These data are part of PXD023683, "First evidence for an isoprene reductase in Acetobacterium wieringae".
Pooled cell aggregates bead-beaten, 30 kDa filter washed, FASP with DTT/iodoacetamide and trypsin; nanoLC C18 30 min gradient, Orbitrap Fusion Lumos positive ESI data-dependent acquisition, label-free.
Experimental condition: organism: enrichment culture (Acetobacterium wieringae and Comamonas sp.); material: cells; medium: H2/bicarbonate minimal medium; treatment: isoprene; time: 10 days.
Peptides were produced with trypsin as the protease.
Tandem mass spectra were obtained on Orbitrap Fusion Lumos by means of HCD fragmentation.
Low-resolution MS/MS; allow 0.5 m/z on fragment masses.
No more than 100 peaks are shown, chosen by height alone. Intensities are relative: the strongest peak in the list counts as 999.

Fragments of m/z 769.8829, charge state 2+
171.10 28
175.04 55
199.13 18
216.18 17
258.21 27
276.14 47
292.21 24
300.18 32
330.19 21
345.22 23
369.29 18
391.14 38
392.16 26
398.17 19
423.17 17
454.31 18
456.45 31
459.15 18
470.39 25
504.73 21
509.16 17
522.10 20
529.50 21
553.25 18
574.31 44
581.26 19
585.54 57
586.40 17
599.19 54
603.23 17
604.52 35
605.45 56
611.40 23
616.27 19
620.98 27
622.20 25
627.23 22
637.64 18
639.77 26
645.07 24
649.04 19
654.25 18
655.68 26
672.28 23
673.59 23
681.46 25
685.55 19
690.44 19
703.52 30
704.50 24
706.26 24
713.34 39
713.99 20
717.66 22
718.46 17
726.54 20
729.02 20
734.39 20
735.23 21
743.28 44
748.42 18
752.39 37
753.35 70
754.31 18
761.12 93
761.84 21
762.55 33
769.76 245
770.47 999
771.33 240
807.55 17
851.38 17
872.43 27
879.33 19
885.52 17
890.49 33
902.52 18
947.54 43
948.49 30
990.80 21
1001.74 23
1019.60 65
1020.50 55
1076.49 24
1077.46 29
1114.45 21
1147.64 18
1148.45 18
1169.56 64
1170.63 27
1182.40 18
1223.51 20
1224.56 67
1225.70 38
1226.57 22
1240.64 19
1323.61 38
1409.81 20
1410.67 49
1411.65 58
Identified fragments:
276.14,y_2 +EK
391.14,y_3 +D
605.45,y_5 +TI
890.49,y_8 +EGV
1019.60,y_9 +E
1147.64,y_10 +K
574.31,y_10^2
713.34,y_12^2 +DY
258.21,y_2-18
872.43,y_8-18
761.12,parent-18^2
Candidate sequences:
1. IDYKEEGVTIDEK (confidence 99%)
Molecular formula: C67H107N15O26
Precursor error: +0.1 ppm
Bonds covered: 7 of 12
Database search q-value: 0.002